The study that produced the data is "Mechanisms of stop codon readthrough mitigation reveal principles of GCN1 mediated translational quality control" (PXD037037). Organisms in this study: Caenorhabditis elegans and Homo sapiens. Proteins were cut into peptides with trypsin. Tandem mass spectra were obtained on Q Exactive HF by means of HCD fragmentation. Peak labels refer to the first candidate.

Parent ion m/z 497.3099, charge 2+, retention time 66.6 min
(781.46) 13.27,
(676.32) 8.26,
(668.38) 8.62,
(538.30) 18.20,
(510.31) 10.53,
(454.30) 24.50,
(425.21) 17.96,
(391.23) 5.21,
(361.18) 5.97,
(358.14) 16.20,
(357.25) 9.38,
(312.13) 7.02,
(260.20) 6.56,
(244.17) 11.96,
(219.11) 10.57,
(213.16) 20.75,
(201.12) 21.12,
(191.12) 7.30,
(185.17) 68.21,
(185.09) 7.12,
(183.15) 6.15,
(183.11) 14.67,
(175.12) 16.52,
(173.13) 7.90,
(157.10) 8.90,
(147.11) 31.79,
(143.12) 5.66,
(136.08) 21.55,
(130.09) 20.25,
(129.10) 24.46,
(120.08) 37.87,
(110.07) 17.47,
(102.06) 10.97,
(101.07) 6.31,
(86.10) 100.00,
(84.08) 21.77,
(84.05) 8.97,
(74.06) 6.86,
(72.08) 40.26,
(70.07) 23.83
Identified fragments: 70.07 Imm-P; 72.08 Imm-V; 84.08 Imm-K-NH3; 86.10 Imm-L/I; 110.07 Imm-H; 129.10 y1-H2O; 130.09 y1-NH3; 147.11 y1; 173.13 internal LS-CO; 183.11 internal LS-H2O; 185.17 a2; 201.12 internal LS; 213.16 b2; 244.17 y2; 312.13 internal SSH; 357.25 y3; 391.23 y7^2+; 425.21 internal LSSH; 668.38 y6; 781.46 y7
Interpretation: LVLSSHLPK
Probability correct: 99%
Modifications: none
Chemical formula: C46H80N12O12
Calculated mass: 992.6019 Da
Error: +3.4 ppm
Matched intensity: 66%
Bonds covered: 5 of 8
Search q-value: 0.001
Protein match: Tyrosine protein-kinase src-1 (src-1, G5EE56)
Neutral mass: 992.605 Da